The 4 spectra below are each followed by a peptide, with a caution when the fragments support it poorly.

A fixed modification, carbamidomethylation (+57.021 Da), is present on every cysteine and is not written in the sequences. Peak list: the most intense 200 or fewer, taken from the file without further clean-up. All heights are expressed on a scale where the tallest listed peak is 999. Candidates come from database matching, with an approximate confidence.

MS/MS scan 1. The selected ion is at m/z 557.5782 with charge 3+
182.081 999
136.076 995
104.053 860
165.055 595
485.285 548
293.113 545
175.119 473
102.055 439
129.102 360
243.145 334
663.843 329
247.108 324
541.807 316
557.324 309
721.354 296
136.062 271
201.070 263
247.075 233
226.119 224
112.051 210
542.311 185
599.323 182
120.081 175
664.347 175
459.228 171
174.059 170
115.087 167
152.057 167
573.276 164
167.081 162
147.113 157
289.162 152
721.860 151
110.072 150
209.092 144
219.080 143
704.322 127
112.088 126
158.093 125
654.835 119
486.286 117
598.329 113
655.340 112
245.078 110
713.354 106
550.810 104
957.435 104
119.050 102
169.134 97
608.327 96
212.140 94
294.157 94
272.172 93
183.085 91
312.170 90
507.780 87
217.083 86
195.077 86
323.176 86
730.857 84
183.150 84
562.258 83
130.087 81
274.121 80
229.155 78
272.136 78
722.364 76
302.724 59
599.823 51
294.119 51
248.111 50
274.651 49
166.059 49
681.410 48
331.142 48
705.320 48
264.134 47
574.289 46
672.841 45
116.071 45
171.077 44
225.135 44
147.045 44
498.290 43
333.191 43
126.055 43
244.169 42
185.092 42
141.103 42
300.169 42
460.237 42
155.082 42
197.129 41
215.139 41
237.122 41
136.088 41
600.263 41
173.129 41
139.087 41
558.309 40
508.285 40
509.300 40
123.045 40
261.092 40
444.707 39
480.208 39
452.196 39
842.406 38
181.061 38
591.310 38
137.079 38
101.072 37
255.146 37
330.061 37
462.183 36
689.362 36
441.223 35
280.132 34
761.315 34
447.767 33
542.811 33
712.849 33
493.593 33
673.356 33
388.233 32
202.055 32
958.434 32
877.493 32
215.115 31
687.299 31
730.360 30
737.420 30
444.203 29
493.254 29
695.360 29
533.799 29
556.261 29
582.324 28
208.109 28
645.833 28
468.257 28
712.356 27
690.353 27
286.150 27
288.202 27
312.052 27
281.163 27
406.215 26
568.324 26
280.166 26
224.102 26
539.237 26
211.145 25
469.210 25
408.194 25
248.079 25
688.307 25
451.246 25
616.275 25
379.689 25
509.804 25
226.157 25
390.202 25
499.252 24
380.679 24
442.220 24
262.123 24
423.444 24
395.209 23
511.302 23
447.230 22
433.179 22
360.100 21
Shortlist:
  MDEDSTGRLT(+79.97)PVGGR	0.85
  MDEDST(+79.97)GRLTPVGGR	0.05
The peaks do not settle the modification site.
Monoisotopic mass: 1669.7131 Da
Backbone bonds with an ion: 5 of 14
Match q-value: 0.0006
Protein: Histone deacetylation protein Rxt3 (NCU08417, V5INS1)
Order not fixed by the main ion series: M1-D2, E3-T10
Interpreted peaks for the first candidate: {"104.053": "M immonium", "485.285": "y5", "175.119": "y1", "102.055": "E immonium", "243.145": "y5(2+)", "663.843": "y13-H3PO4(2+)", "541.807": "y11-H3PO4(2+)", "721.354": "y14-H3PO4(2+)", "247.075": "b2", "542.311": "y11-H3PO4(2+) M+1", "599.323": "y12-H3PO4(2+)", "664.347": "y13-H3PO4(2+) M+1", "289.162": "y3", "721.860": "y14-H3PO4(2+) M+1", "219.080": "a2", "704.322": "y13-NH3(2+)", "112.088": "R-NH3 immonium", "158.093": "y1-NH3", "486.286": "y5 M+1", "272.136": "y3-NH3", "722.364": "y14-H3PO4(2+) M+2", "599.823": "y12-H3PO4(2+) M+1", "681.410": "y7-H3PO4", "498.290": "y10-H3PO4(2+)", "447.767": "y9-H3PO4(2+)", "542.811": "y11-H3PO4(2+) M+2", "388.233": "y4", "215.115": "y2-NH3", "468.257": "y5-NH3", "568.324": "y6-H3PO4", "248.079": "b2 M+1"}

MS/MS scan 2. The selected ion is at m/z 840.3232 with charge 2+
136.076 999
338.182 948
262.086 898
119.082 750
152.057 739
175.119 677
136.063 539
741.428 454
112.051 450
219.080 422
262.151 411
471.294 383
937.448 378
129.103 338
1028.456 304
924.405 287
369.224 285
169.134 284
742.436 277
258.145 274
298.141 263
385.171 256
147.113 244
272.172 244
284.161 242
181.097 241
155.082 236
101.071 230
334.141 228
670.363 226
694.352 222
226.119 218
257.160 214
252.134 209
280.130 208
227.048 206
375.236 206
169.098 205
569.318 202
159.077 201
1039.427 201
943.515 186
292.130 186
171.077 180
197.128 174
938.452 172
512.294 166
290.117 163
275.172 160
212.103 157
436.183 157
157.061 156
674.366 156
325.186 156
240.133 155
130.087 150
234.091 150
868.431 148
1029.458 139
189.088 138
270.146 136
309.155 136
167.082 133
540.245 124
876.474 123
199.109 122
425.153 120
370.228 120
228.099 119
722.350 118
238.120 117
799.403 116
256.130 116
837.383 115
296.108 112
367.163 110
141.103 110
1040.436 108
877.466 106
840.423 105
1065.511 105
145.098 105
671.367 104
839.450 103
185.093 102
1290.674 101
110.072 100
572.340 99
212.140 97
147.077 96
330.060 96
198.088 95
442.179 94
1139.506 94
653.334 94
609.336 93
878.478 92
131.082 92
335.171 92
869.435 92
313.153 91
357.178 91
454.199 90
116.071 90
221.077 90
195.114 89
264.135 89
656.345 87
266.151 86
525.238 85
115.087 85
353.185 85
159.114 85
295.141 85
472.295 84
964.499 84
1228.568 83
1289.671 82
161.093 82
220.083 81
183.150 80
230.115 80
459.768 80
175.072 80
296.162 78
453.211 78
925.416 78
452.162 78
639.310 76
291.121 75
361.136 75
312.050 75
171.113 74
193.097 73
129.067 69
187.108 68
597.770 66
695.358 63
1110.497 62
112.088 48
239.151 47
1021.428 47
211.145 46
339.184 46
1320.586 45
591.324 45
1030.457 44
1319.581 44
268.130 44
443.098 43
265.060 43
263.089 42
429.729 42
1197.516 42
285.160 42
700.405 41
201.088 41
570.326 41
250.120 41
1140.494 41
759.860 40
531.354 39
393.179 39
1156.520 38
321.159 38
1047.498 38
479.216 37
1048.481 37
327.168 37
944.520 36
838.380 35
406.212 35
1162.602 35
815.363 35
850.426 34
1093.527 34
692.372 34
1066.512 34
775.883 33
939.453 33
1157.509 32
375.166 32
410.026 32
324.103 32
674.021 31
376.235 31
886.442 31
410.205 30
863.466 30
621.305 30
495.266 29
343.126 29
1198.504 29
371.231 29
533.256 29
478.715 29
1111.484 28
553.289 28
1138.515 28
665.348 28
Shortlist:
  (-17.03)-QSVSSADSDS(+79.97)LSDYR	0.85
  none of these	0.15
Monoisotopic mass: 1678.6360 Da
Backbone bonds with an ion: 7 of 14
Protein: Developmental regulator flbA (NCU08319, V5IQ27)
Order not fixed by the main ion series: Q1-V3, S5-S10
Interpreted peaks: {"136.076": "Y immonium", "338.182": "y2", "175.119": "y1", "924.405": "y8-H3PO4", "298.141": "b3", "385.171": "b4", "101.071": "Q immonium", "280.130": "b3-H2O", "1039.427": "y9-H3PO4", "171.077": "a2", "436.183": "y3-NH3", "270.146": "a3", "540.245": "y4", "722.350": "y6-H3PO4", "837.383": "y7-H3PO4", "367.163": "b4-H2O", "1040.436": "y9-H3PO4 M+1", "653.334": "y5", "357.178": "a4", "454.199": "b5-H2O", "525.238": "b6-H2O", "453.211": "y3", "925.416": "y8-H3PO4 M+1", "361.136": "internal-SSAD", "112.088": "R-NH3 immonium", "339.184": "y2 M+1", "1197.516": "y11-H3PO4", "321.159": "y2-NH3", "479.216": "internal-LSDY", "838.380": "y7-H3PO4 M+1"}
Probable second peptide in the scan: TCYQCS(+79.97)ETGHISR/2 at m/z 839.82, with b2 262.086, y2 262.151, y3 375.236, b3 425.153, y4 512.294, y5 569.318, y6 670.363, y7 799.403

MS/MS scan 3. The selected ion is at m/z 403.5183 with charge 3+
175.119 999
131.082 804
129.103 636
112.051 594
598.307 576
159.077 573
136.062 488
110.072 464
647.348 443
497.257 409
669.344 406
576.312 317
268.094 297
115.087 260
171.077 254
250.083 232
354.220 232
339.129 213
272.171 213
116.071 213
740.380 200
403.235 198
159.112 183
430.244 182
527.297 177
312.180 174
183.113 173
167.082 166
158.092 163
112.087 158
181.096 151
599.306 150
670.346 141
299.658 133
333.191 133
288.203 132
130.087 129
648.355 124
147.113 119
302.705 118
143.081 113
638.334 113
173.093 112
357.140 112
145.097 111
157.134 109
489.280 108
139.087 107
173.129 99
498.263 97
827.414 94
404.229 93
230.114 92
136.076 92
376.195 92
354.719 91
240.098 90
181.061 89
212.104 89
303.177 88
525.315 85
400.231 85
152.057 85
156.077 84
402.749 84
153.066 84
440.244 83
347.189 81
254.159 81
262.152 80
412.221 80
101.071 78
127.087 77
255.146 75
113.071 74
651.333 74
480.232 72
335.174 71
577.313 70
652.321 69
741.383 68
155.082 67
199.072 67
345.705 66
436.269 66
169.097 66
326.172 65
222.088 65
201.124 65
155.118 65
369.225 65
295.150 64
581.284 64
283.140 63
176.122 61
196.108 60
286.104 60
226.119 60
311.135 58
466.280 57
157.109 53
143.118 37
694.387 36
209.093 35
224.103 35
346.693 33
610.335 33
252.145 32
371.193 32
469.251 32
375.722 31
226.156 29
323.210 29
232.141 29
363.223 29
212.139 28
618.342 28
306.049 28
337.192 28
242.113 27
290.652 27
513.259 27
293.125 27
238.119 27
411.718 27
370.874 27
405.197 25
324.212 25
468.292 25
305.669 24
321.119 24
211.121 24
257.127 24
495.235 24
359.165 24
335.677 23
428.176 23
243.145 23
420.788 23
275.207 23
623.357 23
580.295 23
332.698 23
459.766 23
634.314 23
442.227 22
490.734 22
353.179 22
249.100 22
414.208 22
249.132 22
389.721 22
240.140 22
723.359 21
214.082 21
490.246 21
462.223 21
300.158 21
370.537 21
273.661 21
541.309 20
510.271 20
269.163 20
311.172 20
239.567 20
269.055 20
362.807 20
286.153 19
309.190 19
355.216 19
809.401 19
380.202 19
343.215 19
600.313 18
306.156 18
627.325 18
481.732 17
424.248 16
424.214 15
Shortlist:
  IS(+79.97)TSAATGQHR	0.70
  IST(+79.97)SAATGQHR	0.25
The peaks do not settle the modification site.
Protein: Woronin body major protein (hex-1, P87252)
Interpreted peaks for the first candidate: {"175.119": "y1", "598.307": "y5", "110.072": "H immonium", "497.257": "y4", "669.344": "y6", "740.380": "y7", "312.180": "y2", "183.113": "b2-H3PO4", "158.092": "y1-NH3", "112.087": "R-NH3 immonium", "599.306": "y5 M+1", "670.346": "y6 M+1", "299.658": "y5(2+)", "498.263": "y4 M+1", "827.414": "y8", "230.114": "internal-SAA", "212.104": "internal-SAA-H2O", "440.244": "y3", "101.071": "Q immonium", "651.333": "y6-H2O", "480.232": "y4-NH3", "335.174": "y6(2+)", "652.321": "y6-NH3", "741.383": "y7 M+1", "326.172": "y6-H2O(2+)", "295.150": "y2-NH3", "581.284": "y5-NH3", "176.122": "y1 M+1", "157.109": "y1-H2O", "371.193": "b4-H3PO4", "290.652": "y5-H2O(2+)", "513.259": "b6-H3PO4", "335.677": "y6(2+) M+1", "580.295": "y5-H2O", "442.227": "b5-H3PO4", "414.208": "y8(2+)", "249.132": "y4(2+)", "723.359": "y7-NH3", "300.158": "y5(2+) M+1", "809.401": "y8-H2O", "600.313": "y5 M+2"}

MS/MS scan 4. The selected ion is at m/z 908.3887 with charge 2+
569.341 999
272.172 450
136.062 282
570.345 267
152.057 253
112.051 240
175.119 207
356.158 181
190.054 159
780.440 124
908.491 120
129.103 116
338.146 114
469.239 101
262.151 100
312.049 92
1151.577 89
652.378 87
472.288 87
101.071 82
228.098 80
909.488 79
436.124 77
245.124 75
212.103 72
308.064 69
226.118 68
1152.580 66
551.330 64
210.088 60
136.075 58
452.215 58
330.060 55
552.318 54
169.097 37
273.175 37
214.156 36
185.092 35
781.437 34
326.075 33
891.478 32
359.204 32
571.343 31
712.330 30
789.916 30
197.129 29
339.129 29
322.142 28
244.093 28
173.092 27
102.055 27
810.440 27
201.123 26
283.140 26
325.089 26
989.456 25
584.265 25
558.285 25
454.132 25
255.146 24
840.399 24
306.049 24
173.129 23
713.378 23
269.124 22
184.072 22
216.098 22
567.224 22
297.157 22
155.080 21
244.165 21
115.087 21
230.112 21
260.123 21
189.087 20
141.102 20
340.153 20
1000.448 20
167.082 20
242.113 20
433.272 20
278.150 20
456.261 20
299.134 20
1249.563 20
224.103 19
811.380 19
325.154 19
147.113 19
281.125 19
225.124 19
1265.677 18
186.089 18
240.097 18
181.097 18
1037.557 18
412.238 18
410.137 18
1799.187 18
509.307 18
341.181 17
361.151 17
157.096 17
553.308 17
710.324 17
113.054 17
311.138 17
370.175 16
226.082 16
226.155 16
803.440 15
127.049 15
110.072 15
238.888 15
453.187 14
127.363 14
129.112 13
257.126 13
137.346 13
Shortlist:
  S(+79.97)GTQIDQQGAT(+79.97)PPLSR	0.80
  SGT(+79.97)QIDQQGAT(+79.97)PPLSR	0.20
The peaks do not settle the modification site.
Protein: Exocyst complex component Sec3 (NCU09869, V5IM27)
Interpreted peaks for the first candidate: {"569.341": "y5", "570.345": "y5 M+1", "175.119": "y1", "356.158": "b4-H3PO4", "780.440": "y8-H3PO4", "469.239": "b5-H3PO4", "262.151": "y2", "1151.577": "y11-H3PO4", "652.378": "y6-H3PO4", "472.288": "y4", "101.071": "Q immonium", "228.098": "b3-H3PO4", "436.124": "b4-H2O", "245.124": "y2-NH3", "212.103": "internal-TQ-H2O", "308.064": "b3-H2O", "1152.580": "y11-H3PO4 M+1", "551.330": "y5-H2O", "552.318": "y5-NH3", "781.437": "y8-H3PO4 M+1", "326.075": "b3", "571.343": "y5 M+2", "712.330": "b7-H3PO4", "244.093": "internal-DQ", "201.123": "internal-LS", "584.265": "b6-H3PO4", "454.132": "b4", "173.129": "internal-LS-CO", "216.098": "internal-DQ-CO", "230.112": "internal-TQ", "1249.563": "y11", "186.089": "internal-QG", "127.049": "b2-H3PO4", "129.112": "R immonium", "257.126": "internal-QQ"}

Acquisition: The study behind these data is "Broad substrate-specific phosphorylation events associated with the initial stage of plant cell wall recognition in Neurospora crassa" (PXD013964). The sample was prepared from Neurospora crassa. The digestion used trypsin. Acquisition instrument: Q Exactive.